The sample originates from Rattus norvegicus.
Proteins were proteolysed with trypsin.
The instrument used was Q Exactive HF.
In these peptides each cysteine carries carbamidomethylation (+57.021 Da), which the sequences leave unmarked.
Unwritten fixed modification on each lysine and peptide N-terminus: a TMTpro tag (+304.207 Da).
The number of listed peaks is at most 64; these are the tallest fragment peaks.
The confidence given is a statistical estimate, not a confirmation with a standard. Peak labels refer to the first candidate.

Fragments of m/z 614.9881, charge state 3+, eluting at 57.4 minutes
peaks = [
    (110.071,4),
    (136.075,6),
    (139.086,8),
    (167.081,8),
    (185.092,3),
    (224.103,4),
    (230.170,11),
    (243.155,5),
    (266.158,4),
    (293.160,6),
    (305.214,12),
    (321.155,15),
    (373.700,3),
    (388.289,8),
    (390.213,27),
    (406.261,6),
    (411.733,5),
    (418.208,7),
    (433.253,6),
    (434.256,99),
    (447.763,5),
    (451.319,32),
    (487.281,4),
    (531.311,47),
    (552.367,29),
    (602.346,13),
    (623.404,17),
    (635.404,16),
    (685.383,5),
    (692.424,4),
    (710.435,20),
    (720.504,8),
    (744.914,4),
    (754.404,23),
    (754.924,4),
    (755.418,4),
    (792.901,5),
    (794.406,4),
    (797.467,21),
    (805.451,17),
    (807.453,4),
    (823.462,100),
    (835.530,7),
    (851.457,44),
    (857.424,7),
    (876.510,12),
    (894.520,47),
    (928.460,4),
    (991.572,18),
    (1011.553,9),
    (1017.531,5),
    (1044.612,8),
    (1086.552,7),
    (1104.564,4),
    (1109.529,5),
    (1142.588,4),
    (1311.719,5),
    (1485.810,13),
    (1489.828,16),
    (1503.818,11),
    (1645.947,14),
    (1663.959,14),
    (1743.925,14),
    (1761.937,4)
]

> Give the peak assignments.
167.081 internal-PS-H2O
185.092 internal-PS
305.214 intact tag
406.261 a1
434.256 b1
447.763 y6++
451.319 y1
487.281 y7-H2O++
531.311 b2
552.367 y2
623.404 y3
685.383 b4
692.424 y4-H2O
710.435 y4
754.404 b5-H3PO4
797.467 y5
851.457 b6-H3PO4
876.510 y6-H2O
894.520 y6
991.572 y7
1311.719 y11-H3PO4

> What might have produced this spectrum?
EPPGS(ph)PPSSATK
Estimated probability: 0.99